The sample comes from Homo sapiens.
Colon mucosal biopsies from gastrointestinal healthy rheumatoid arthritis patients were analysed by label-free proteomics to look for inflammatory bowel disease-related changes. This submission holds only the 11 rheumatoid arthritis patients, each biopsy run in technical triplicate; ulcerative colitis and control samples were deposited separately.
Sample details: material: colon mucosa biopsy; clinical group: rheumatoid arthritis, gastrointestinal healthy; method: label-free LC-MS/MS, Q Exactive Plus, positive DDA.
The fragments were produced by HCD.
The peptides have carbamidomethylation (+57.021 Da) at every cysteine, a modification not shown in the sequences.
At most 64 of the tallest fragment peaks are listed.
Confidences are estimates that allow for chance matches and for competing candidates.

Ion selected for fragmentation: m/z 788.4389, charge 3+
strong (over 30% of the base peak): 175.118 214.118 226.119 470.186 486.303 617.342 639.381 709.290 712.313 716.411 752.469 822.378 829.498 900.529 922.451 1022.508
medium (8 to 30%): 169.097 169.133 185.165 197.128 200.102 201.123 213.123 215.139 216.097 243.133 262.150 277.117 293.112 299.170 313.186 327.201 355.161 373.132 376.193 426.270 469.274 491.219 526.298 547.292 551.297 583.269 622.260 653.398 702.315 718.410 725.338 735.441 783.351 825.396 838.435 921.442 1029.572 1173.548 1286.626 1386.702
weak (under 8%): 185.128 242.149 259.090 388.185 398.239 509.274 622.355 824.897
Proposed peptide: VNIAQLLPQEDLEALVMPTLR (confidence 99%)
Elemental formula: C105H179N27O32S
Matched intensity: 63%
Protein match: Serine/threonine-protein phosphatase 2A 65 kDa regulatory subunit A alpha isoform (PPP2R1A, P30153)
Species: Homo sapiens
Measured neutral mass: 2362.295 Da
Order not fixed by the main ion series: V1-N2, P8-L12, P18-L20
Fragment matches:
175.118  y1
185.128  int IA
197.128  int TL-18
200.102  int AQ
214.118  b2
215.139  int TL
226.119  int PQ
242.149  int QL
243.133  int LE
299.170  int NIA
313.186  int IAQ
327.201  b3
355.161  int PQE
373.132  int QED
398.239  b4
426.270  int IAQL
469.274  y4-17
470.186  int PQED
486.303  y4
509.274  b5-17
526.298  b5
583.269  int PQEDL
617.342  y5
622.355  b6-17
639.381  b6
712.313  int PQEDLE
716.411  y6
735.441  b7-17
752.469  b7
829.498  y7
900.529  y8
1029.572  y9